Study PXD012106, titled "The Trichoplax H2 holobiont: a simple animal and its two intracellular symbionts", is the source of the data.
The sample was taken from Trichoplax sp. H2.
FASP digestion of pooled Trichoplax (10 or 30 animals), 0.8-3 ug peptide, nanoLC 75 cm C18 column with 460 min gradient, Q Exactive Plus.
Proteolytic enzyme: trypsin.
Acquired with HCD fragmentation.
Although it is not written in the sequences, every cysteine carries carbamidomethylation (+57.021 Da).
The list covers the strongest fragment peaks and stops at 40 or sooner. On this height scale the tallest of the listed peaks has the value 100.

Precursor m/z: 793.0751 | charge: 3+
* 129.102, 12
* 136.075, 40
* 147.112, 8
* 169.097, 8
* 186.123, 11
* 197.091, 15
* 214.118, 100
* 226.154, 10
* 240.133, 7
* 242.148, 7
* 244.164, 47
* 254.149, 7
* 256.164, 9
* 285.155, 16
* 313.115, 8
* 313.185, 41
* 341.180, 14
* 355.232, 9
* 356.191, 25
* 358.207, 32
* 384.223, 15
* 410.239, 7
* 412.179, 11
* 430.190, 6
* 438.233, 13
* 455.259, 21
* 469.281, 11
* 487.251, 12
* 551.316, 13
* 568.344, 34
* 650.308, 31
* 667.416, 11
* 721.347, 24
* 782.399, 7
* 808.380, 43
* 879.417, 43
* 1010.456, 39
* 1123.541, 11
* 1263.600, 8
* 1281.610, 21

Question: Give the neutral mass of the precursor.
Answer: 2376.203 Da; that is (m/z − 1.00728) times 3.

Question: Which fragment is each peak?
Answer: 147.112 y1 +K, 244.164 y2 +P, 358.207 y3 +N, 487.251 y4 +E, 650.308 y5 +Y, 721.347 y6 +A, 808.380 y7 +S, 879.417 y8 +A, 1010.456 y9 +M, 1123.541 y10 +L, 1281.610 y12 +GT, 214.118 b2 +VN, 313.185 b3 +V, 384.223 b4 +A, 455.259 b5 +A, 568.344 b6 +I, 667.416 b7 +V, 129.102 y1-18, 226.154 y2-18, 341.180 y3-17, 1263.600 y12-18, 197.091 b2-17, 438.233 b5-17, 551.316 b6-17, 186.123 a2, 242.148 internal VAA, 256.164 internal AAI, 285.155 internal NVA, 355.232 internal VAAI, 356.191 internal NVAA, 430.190 internal VNDT, 136.075 immonium Y

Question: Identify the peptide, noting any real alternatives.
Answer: VNVAAIVNDTVGTLMASAYENPK
Reliability: confident, 99%

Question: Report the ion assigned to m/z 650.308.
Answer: The ion at m/z 650.308 is y5, corresponding to the last 5 residues (YENPK), charge 1+.

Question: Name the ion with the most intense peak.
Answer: m/z 214.118 is identified as b2, representing the first 2 residues (VN), charge 1+.